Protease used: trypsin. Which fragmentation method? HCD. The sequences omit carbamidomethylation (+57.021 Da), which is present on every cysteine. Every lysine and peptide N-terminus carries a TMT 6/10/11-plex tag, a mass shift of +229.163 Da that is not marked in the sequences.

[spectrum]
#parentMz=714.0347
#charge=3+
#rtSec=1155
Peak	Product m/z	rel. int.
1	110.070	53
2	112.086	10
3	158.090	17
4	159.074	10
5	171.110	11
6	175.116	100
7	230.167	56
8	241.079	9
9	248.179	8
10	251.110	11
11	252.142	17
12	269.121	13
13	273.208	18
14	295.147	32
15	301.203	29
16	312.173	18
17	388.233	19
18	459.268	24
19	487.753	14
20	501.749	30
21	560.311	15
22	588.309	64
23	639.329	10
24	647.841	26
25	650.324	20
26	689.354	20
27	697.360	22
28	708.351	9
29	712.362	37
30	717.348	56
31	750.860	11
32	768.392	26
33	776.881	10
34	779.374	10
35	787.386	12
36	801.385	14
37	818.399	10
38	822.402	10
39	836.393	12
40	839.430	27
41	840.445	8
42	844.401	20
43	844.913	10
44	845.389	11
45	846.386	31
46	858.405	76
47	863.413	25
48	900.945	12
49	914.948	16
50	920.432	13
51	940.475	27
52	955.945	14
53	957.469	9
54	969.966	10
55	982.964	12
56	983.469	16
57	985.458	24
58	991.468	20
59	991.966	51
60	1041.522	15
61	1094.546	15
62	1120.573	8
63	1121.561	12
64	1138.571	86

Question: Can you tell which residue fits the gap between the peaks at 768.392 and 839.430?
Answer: It works out to 71.038, which fits alanine (A) (residue mass 71.037).

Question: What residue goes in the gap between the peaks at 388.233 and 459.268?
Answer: Spacing 71.035 -> alanine (A), residue mass 71.037.

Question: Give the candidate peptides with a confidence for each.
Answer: ASAEEERPTTAAGTNLHR
Confidence: 0.99

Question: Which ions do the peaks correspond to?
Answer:
175.116	y_1
312.173	y_2
697.360	y_6
768.392	y_7
839.430	y_8
940.475	y_9
1041.522	y_10
1138.571	y_11
647.841	y_12^2+
712.362	y_13^2+
776.881	y_14^2+
920.432	y_17^2+
301.203	b_1
388.233	b_2
459.268	b_3
588.309	b_4
717.348	b_5
846.386	b_6
501.749	b_7^2+
750.860	b_13^2+
801.385	b_14^2+
858.405	b_15^2+
914.948	b_16^2+
983.469	b_17^2+
158.090	y_1-NH3
295.147	y_2-NH3
822.402	y_8-NH3
1120.573	y_11-H2O
1121.561	y_11-NH3
639.329	y_12-NH3^2+
985.458	b_7-NH3
273.208	a_1
560.311	a_4
689.354	a_5
818.399	a_6
708.351	prec-NH3^3+
159.074	internal-SA
110.070	H immonium
112.086	R-NH3 immonium
230.167	intact tag

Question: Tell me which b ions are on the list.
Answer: b1, b2, b3, b4, b5, b6, b7, b13, b14, b15, b16 and b17.

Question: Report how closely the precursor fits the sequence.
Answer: Theory gives m/z 714.0363; the error is then -2.3 ppm.

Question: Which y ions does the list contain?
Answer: y1, y2, y6, y7, y8, y9, y10, y11, y12, y13, y14 and y17.

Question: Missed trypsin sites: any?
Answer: No missed cleavages.